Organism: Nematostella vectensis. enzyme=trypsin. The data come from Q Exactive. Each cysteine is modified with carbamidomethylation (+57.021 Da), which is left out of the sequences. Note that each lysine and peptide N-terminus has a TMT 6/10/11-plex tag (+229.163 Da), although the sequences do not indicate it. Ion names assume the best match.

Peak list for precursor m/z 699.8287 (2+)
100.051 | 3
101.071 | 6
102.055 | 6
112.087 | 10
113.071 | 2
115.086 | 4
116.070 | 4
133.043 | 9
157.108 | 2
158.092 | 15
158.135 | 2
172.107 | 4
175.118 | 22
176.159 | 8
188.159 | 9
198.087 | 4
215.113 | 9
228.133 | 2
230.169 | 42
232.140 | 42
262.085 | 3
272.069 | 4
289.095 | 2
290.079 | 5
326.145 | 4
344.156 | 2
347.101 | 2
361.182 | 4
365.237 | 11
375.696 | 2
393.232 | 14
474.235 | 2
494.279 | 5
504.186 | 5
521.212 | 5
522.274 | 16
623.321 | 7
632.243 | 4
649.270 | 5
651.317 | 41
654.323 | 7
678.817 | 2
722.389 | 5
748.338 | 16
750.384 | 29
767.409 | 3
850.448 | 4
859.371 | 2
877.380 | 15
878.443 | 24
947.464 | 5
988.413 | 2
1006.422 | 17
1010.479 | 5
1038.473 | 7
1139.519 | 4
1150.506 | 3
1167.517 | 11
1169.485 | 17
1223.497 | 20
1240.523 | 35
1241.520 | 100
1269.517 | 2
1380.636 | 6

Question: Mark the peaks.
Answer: y2 at 232.140; tag ion at 230.169; b3 at 651.317; b4 at 750.384; b5 at 878.443; y1 at 175.118; y8 at 1006.422; b2 at 522.274; y6 at 748.338; y1-NH3 at 158.092; y7 at 877.380; b1 at 393.232; a1 at 365.237; b7 at 1167.517; imm. R-NH3 at 112.087; imm. C(cam) at 133.043; y2-NH3 at 215.113; b6 at 1038.473; a3 at 623.321; imm. Q at 101.071; imm. E at 102.055; y4-NH3 at 504.186; CE internal at 290.079; a4 at 722.389; a2 at 494.279; y5 at 649.270; y4 at 521.212; a6 at 1010.479; a5 at 850.448; CE-H2O internal at 272.069; y5-NH3 at 632.243; a7 at 1139.519; y3 at 361.182; CE-CO internal at 262.085; y3-NH3 at 344.156; VQ internal at 228.133; QC internal at 289.095; y8-H2O at 988.413; CEG internal at 347.101; y1-H2O at 157.108; y7-H2O at 859.371

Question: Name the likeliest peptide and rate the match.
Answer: YEEVQCEGR
How sure: high, 99%

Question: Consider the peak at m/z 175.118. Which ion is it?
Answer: The identity of the m/z 175.118 peak is y1: the last residue (R), charge 1+.

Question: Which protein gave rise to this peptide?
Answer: Thyroglobulin type-1 domain-containing protein (NEMVEDRAFT_v1g107566, A7S7C0), residues 31 to 39.